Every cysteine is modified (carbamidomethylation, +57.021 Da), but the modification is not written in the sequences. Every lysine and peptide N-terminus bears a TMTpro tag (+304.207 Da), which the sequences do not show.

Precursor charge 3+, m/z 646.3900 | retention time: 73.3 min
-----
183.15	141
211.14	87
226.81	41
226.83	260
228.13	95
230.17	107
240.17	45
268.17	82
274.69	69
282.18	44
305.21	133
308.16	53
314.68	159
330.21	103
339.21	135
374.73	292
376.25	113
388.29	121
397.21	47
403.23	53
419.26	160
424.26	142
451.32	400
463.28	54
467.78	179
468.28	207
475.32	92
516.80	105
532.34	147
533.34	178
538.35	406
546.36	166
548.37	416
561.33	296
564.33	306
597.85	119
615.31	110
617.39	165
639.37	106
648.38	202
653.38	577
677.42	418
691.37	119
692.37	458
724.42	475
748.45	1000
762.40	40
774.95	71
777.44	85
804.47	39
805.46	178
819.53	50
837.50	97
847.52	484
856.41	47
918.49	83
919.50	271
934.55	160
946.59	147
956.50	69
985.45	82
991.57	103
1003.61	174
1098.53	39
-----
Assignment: SATIAVVGPLADSK (prob. 0.99)
Molecular formula: C74[13C]14H151N17[15N]4O26 | Monoisotopic mass: 1936.1490 Da | Precursor error: -0.4 ppm | Share of listed intensity explained: 52% | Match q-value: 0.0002
Matched peaks: 451.32 y1+ | 538.35 y2+ | 653.38 y3+ | 724.42 y4+ | 837.50 y5+ | 419.26 y5++ | 934.55 y6+ | 467.78 y6++ | 991.57 y7+ | 463.28 b2+ | 564.33 b3+ | 677.42 b4+ | 748.45 b5+ | 847.52 b6+ | 946.59 b7+ | 1003.61 b8+ | 819.53 a6+ | 183.15 int PL-CO | 211.14 int PL | 268.17 int GPL | 282.18 int PLA | 397.21 int PLAD | 305.21 tag ion | 468.28 y6++ M+1
Apparently also in the isolation window: AQGMINLMDNPK [z=3] - 548.37 y2+ | 561.33 b3+ | 692.37 b4+ | 777.44 y4+ | 805.46 b5+ | 919.50 b6+

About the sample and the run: Proteins were proteolysed with trypsin. Data acquired on Orbitrap Fusion Lumos.